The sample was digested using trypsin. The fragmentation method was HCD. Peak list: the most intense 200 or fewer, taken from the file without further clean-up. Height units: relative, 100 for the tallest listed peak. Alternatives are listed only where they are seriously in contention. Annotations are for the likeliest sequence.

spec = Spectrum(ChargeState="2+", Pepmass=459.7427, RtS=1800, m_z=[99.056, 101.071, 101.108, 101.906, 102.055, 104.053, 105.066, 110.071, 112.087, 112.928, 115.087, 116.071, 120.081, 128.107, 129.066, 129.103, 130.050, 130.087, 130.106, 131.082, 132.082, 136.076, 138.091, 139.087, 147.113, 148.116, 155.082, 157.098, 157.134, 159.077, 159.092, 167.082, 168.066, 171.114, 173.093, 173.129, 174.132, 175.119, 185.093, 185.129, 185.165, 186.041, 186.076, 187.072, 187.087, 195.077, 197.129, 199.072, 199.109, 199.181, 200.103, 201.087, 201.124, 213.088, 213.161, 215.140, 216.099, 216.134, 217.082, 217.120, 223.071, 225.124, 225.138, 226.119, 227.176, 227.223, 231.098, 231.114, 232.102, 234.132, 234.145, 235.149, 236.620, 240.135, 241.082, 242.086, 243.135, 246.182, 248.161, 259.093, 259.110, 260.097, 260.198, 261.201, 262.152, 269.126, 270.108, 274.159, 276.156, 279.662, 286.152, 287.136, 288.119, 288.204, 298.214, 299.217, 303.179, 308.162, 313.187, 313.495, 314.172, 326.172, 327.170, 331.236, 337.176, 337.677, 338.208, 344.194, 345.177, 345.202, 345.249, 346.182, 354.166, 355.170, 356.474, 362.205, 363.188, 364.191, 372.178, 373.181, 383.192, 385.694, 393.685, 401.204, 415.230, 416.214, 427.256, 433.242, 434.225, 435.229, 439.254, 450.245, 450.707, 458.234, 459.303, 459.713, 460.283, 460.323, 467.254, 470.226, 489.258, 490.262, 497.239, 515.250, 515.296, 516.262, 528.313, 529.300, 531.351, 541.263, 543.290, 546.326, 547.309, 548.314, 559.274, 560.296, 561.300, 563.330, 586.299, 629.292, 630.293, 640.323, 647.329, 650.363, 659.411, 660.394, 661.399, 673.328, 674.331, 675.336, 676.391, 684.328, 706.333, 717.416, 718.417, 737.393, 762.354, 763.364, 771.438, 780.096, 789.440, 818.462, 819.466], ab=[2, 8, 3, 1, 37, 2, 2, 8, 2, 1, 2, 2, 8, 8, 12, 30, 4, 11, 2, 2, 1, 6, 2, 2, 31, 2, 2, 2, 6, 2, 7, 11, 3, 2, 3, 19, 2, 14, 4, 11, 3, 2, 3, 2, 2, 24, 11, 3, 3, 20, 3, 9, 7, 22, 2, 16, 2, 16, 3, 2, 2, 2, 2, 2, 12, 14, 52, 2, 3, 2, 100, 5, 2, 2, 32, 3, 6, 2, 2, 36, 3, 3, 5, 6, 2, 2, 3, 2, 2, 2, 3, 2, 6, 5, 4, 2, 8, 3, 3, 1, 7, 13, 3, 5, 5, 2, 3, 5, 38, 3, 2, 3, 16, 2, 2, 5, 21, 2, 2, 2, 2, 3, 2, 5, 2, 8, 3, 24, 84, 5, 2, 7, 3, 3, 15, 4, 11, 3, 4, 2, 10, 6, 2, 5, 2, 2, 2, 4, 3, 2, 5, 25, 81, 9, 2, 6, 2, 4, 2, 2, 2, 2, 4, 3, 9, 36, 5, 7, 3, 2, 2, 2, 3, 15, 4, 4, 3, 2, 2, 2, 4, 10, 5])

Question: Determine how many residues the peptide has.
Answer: Its length is 8 residues.

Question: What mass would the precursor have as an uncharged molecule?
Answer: The m/z less the proton mass (1.00728), all multiplied by 2, is 917.471 Da.

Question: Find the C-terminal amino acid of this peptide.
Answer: Lysine, K.

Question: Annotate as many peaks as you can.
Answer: 147.11 -> y1, 234.15 -> y2, 363.19 -> y3, 434.23 -> y4, 547.31 -> y5, 274.16 -> y5++, 660.39 -> y6, 789.44 -> y7, 259.09 -> b2, 372.18 -> b3, 129.10 -> y1-H2O, 130.09 -> y1-NH3, 216.13 -> y2-H2O, 217.12 -> y2-NH3, 345.18 -> y3-H2O, 416.21 -> y4-H2O, 529.30 -> y5-H2O, 241.08 -> b2-H2O, 354.17 -> b3-H2O, 467.25 -> b4-H2O, 102.06 -> a1, 231.10 -> a2, 157.13 -> int(LA-CO), 173.09 -> int(AQ(+0.98)-CO), 185.13 -> int(LA), 199.07 -> int(Q(+0.98)S-H2O), 199.18 -> int(IL-CO), 201.09 -> int(AQ(+0.98)), 215.14 -> int(EI-CO), 217.08 -> int(Q(+0.98)S), 225.12 -> int(EI-H2O), 227.18 -> int(IL), 243.14 -> int(EI), 270.11 -> int(AQ(+0.98)S-H2O), 288.12 -> int(AQ(+0.98)S), 298.21 -> int(ILA), 314.17 -> int(LAQ(+0.98)), 401.20 -> int(LAQ(+0.98)S), 427.26 -> int(EILA), 101.11 -> immonium K, 130.11 -> y1-H2O 13C, 148.12 -> y1 13C, 232.10 -> a2 13C, 235.15 -> y2 13C, 242.09 -> b2-H2O 13C, 260.10 -> b2 13C, 299.22 -> int(ILA) 13C, 346.18 -> y3-H2O 13C, 355.17 -> b3-H2O 13C, 364.19 -> y3 13C, 435.23 -> y4 13C, 548.31 -> y5 13C, 661.40 -> y6 13C

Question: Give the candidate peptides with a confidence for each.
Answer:
- EEILAQ(+0.98)SK - fairly high

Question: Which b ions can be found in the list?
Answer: b2 and b3.

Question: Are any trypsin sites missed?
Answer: There are none.

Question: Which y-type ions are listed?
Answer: y1, y2, y3, y4, y5, y6 and y7.

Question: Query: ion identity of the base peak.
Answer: It is y2 at m/z 234.145: the last 2 residues (SK), charge 1+.